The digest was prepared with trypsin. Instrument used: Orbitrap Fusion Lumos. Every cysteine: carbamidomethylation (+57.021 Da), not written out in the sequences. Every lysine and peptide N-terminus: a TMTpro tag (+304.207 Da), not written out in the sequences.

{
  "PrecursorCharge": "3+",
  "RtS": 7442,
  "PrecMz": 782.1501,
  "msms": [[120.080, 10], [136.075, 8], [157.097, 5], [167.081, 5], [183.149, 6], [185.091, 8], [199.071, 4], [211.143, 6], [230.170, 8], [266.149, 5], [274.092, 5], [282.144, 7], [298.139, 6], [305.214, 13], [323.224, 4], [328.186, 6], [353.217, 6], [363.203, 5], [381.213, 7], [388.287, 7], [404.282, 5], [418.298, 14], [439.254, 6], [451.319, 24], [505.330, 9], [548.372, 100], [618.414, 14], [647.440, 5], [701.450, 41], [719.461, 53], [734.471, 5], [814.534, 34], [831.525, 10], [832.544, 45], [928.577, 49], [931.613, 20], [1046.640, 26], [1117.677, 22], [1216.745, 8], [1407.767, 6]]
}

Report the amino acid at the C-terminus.
Lysine [K].

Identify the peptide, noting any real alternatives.
ISLTIVDAVISPPSVPK (99%)

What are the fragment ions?
* 451.319 = y1
* 548.372 = y2
* 647.440 = y3
* 734.471 = y4
* 831.525 = y5
* 928.577 = y6
* 418.298 = b1
* 505.330 = b2
* 618.414 = b3
* 719.461 = b4
* 832.544 = b5
* 931.613 = b6
* 1046.640 = b7
* 1117.677 = b8
* 1216.745 = b9
* 701.450 = b4-H2O
* 814.534 = b5-H2O
* 157.097 = internal SP-CO
* 167.081 = internal SP-H2O
* 185.091 = internal SP
* 282.144 = internal SPP
* 328.186 = internal IVD
* 381.213 = internal PPSV
* 305.214 = tag ion